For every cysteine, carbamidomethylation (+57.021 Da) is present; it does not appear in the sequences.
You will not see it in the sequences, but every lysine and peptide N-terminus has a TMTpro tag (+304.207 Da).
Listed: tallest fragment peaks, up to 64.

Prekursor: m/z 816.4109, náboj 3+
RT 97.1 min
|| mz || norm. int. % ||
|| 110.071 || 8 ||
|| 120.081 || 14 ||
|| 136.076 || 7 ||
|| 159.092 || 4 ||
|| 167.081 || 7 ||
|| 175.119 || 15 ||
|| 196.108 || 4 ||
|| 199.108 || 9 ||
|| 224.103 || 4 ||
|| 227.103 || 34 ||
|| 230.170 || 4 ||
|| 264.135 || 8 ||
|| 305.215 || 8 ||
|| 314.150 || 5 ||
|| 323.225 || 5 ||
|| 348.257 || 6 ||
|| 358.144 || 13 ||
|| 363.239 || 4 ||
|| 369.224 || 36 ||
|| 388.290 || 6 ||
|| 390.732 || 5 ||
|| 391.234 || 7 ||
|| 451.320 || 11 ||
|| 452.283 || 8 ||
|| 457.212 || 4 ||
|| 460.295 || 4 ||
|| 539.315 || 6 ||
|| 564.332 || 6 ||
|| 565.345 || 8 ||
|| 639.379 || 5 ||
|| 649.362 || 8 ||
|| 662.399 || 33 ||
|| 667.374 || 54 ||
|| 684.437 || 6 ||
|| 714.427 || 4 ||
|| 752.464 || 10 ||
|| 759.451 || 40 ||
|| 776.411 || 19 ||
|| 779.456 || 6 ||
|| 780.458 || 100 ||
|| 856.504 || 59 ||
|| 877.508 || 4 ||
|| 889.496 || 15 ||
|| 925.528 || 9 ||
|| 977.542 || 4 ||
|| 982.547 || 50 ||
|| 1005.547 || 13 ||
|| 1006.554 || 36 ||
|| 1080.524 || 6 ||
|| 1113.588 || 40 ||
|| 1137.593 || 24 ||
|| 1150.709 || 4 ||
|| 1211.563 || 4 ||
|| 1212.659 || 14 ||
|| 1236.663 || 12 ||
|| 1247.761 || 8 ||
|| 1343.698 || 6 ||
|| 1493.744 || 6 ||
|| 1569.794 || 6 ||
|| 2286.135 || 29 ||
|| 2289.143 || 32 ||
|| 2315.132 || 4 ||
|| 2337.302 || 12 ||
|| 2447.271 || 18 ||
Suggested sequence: FSQLPEMVMGS[Phospho]PPPPVPPR
P(correct): 99%
Formula: C102[13C]7H173N24[15N]2O31PS2
Calculated mass: 2446.2115 Da
Share of listed intensity explained: 72%
Residues the ladder does not order: G10-S11, P15-V16
Peaks accounted for:
120.081 → immonium F
175.119 → y1
199.108 → int. PE-CO
227.103 → int. PE
305.215 → whole tag
358.144 → int. PEM
369.224 → y3
391.234 → int. PPPV
452.283 → b1
457.212 → int. PEMV
539.315 → b2
565.345 → y5
639.379 → a3
649.362 → b3-H2O
662.399 → y6
667.374 → b3
752.464 → a4
759.451 → y7
780.458 → b4
856.504 → y8
877.508 → b5
925.528 → y9-H3PO4
982.547 → y10-H3PO4
1006.554 → b6
1080.524 → y10
1113.588 → y11-H3PO4
1137.593 → b7
1211.563 → y11
1212.659 → y12-H3PO4
1236.663 → b8
1343.698 → y13-H3PO4
1493.744 → b11-H3PO4
1569.794 → y15-H3PO4

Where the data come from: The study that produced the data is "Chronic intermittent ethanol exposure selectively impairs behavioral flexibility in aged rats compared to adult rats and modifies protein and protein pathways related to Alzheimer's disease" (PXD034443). Taxonomy: Rattus norvegicus. Digest: trypsin. Data were collected on Q Exactive HF.